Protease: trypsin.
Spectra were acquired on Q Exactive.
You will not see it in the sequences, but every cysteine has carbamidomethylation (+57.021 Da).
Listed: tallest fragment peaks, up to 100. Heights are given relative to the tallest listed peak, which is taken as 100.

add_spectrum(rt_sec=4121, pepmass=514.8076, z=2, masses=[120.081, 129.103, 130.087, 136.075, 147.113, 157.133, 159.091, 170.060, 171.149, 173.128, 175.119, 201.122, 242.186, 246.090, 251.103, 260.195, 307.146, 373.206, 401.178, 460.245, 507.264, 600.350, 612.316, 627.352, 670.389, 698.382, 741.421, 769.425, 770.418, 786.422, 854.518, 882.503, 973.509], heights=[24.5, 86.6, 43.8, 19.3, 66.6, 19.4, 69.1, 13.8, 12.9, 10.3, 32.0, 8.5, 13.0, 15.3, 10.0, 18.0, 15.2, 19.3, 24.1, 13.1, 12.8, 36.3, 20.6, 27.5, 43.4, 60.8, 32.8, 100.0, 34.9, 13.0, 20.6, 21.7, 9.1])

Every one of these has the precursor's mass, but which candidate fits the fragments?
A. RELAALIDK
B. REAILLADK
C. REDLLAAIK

It is C, REDLLAAIK. Matched b and y ions per candidate: 2 for A, 2 for B and 7 for C.

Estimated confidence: near certain
Interpreted peaks: 129.103 = y1-H2O; 130.087 = y1-NH3; 147.113 = y1; 242.186 = y2-H2O; 260.195 = y2; 401.178 = b3; 627.352 = b5; 670.389 = a6; 698.382 = b6; 741.421 = a7; 769.425 = b7; 882.503 = b8